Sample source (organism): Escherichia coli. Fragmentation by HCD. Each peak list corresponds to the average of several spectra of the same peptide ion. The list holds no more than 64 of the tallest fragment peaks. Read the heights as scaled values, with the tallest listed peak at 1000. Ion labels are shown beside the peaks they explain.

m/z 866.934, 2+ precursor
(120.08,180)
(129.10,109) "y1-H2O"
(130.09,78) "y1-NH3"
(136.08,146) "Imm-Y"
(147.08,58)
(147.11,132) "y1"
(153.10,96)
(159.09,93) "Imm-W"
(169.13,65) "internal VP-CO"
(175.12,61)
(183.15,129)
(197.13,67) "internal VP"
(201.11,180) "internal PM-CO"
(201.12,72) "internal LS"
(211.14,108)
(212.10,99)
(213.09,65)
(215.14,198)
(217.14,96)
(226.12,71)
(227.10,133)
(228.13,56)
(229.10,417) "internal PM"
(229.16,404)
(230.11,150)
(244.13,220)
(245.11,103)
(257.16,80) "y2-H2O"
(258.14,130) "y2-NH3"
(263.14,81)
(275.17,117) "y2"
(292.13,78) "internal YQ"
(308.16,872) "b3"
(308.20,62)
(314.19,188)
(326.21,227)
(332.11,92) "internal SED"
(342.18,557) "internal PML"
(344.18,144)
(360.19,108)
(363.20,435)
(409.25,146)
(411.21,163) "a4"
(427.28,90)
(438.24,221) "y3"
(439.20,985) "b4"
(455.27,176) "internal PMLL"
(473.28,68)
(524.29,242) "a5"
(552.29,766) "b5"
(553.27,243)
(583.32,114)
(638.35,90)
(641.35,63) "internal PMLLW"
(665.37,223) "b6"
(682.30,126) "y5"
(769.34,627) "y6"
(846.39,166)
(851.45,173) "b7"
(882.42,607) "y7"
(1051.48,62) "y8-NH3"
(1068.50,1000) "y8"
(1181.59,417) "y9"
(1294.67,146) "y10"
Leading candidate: Q[-17.0265]VPMLLWLSEDYQK 0.99
PTMs: cyclisation to pyroglutamate on Q1; Molecular formula: C81H121N17O23S; Monoisotopic mass: 1731.8542 Da; Bond coverage: 10 of 13